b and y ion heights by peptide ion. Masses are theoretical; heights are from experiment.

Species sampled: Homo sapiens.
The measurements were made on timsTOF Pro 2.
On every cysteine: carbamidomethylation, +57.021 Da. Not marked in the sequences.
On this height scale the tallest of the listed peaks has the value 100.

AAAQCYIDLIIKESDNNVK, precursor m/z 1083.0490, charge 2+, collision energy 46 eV
474.267:100 [y(4)]
1272.716:92 [y(11)]
893.382:77 [b(8)]
360.224:72 [y(3)]
589.294:71 [y(5)]
1006.466:65 [b(9)]
676.326:59 [y(6)]
665.271:56 [b(6)]
805.369:53 [y(7)]
502.208:52 [b(5)]
778.355:50 [b(7)]
1159.632:48 [y(10)]
933.464:47 [y(8)]
1500.827:47 [y(13)]
1387.743:39 [y(12)]
1232.634:19 [b(11)]

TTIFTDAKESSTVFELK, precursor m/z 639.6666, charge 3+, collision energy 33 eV
857.949:100 [y(15)²⁺]
801.406:75 [y(14)²⁺]
823.456:62 [y(7)]
908.472:52 [y(16)²⁺]
727.872:48 [y(13)²⁺]
619.835:48 [y(11)²⁺]
316.187:41 [b(3)]
829.401:27 [b(15)²⁺]
677.348:24 [y(12)²⁺]
736.424:23 [y(6)]
260.197:23 [y(2)]
389.239:21 [y(3)]
910.488:18 [y(8)]
1167.626:17 [y(10)]
1039.531:9 [y(9)]
635.376:4 [y(5)]

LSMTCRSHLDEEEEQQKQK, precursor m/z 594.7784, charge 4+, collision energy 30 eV
794.840:100 [b(13)²⁺]
859.361:93 [b(14)²⁺]
749.343:85 [b(6)]
433.212:75 [b(4)]
403.266:72 [y(3)]
394.717:68 [y(6)²⁺]
487.221:64 [b(8)²⁺]
645.794:61 [y(10)²⁺]
730.319:59 [b(12)²⁺]
531.325:53 [y(4)]
523.759:52 [y(8)²⁺]
1046.511:45 [y(8)]
788.426:41 [y(6)]
973.434:32 [b(8)]
543.763:27 [b(9)²⁺]
659.383:26 [y(5)]

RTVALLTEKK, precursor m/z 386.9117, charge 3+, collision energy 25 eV
428.262:100 [b(4)]
541.346:81 [b(5)]
505.298:55 [y(4)]
357.224:49 [b(3)]
618.382:44 [y(5)]
258.156:28 [b(2)]
404.250:27 [y(3)]
275.208:25 [y(2)]
654.430:22 [b(6)]
731.466:14 [y(6)]
802.503:11 [y(7)]
884.520:11 [b(8)]
506.811:10 [b(9)²⁺]

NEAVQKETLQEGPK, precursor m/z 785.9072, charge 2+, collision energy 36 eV
414.198:100 [b(4)]
901.463:99 [y(8)]
301.187:78 [y(3)]
1141.585:74 [b(10)]
772.420:39 [y(7)]
799.394:38 [b(7)]
1270.627:36 [b(11)]
1157.616:30 [y(10)]
1029.557:29 [y(9)]

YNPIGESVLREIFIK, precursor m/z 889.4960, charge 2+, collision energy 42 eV
407.265:100 [y(3)]
278.114:62 [b(2)]
375.166:55 [b(3)]
860.415:48 [b(8)]
488.250:45 [b(4)]
805.493:45 [y(6)]
1371.727:45 [b(12)]
260.197:44 [y(2)]
1500.878:41 [y(13)]
918.577:35 [y(7)]
761.346:33 [b(7)]
1233.720:28 [y(10)]
674.314:27 [b(6)]
1104.678:25 [y(9)]
973.499:11 [b(9)]
1290.742:7 [y(11)]
1518.795:7 [b(13)]

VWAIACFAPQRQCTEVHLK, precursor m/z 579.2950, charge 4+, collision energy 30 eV
807.414:100 [y(13)²⁺]
698.362:97 [y(11)²⁺]
397.256:95 [y(3)]
733.880:90 [y(12)²⁺]
357.192:69 [b(3)]
701.344:67 [b(6)]
922.948:63 [y(15)²⁺]
848.412:53 [b(7)]
1144.561:27 [b(10)]

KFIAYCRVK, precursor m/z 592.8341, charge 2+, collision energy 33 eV
1056.566:100 [y(8)]
796.413:83 [y(6)]
725.376:60 [y(5)]
939.487:48 [b(7)]
389.255:41 [b(3)]
909.497:35 [y(7)]
562.313:30 [y(4)]
402.282:19 [y(3)]
623.355:18 [b(5)]

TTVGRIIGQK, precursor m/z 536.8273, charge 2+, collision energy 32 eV
741.462:100 [b(7)]
870.552:79 [y(8)]
332.193:45 [y(3)]
628.378:44 [b(6)]
926.542:43 [b(9)]
971.600:42 [y(9)]
798.483:37 [b(8)]
445.277:36 [y(4)]
515.294:33 [b(5)]
714.462:23 [y(6)]
771.484:19 [y(7)]

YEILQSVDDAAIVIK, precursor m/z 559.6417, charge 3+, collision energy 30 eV
833.440:100 [b(7)]
406.197:94 [b(3)]
734.372:93 [b(6)]
293.113:92 [b(2)]
647.340:89 [b(5)]
614.424:87 [y(6)]
844.477:75 [y(8)]
422.742:71 [y(8)²⁺]
729.451:71 [y(7)]
943.546:68 [y(9)]
1030.578:65 [y(10)]
359.265:62 [y(3)]
519.281:62 [b(4)]
543.386:60 [y(5)]
1063.494:30 [b(9)]
472.349:15 [y(4)]